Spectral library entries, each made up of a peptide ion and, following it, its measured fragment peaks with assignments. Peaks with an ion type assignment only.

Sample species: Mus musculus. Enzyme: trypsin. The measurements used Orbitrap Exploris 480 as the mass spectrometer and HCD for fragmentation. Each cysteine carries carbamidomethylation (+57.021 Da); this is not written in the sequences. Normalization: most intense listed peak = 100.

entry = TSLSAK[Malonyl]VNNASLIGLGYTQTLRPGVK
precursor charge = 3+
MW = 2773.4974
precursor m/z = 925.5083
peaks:
129.102;22% <y1-H2O>
136.076;15% <imm Y>
161.093;15% <a2>
171.077;10% <b2-H2O>
173.129;11% <int. SL-CO>
189.087;30% <b2>
201.123;18% <int. SL>
254.151;7% <int. PGV>
284.161;37% <b3-H2O>
300.131;8% <int. NNA>
371.190;14% <b4-H2O>
389.204;14% <b4>
400.256;26% <y4>
442.234;9% <b5-H2O>
556.363;14% <y5>
610.349;9% <y11++>
656.337;7% <b6-H2O>
695.394;19% <y13++>
751.933;9% <y14++>
752.435;13% <y14++ 13C>
770.492;13% <y7>
851.995;15% <y16++>
887.516;15% <y17++>
898.553;16% <y8>
944.539;18% <y18++>
993.049;10% <y19-NH3++>
999.599;26% <y9>
1001.563;65% <y19++>
1042.580;12% <y20-NH3++>
1051.101;49% <y20++>
1162.653;20% <y10>
1219.683;76% <y11>
1332.762;17% <y12>
1389.791;100% <y13>
1502.871;35% <y14>
1615.942;10% <y15>
1702.991;15% <y16>
END
Estimated confidence: 0.99

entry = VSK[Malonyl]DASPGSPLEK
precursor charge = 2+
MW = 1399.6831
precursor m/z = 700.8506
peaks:
129.103;7% <y1-H2O>
147.114;9% <y1>
159.114;8% <a2>
187.109;6% <b2>
258.145;17% <y2-H2O>
276.157;5% <y2>
452.251;4% <int. PGSPL>
486.293;37% <y4>
573.325;6% <y5>
630.344;9% <y6>
709.392;8% <y7-H2O>
727.399;100% <y7>
814.434;35% <y8>
885.466;27% <y9>
982.498;6% <y10-H2O>
1000.492;41% <y10>
END
Estimated confidence: 0.99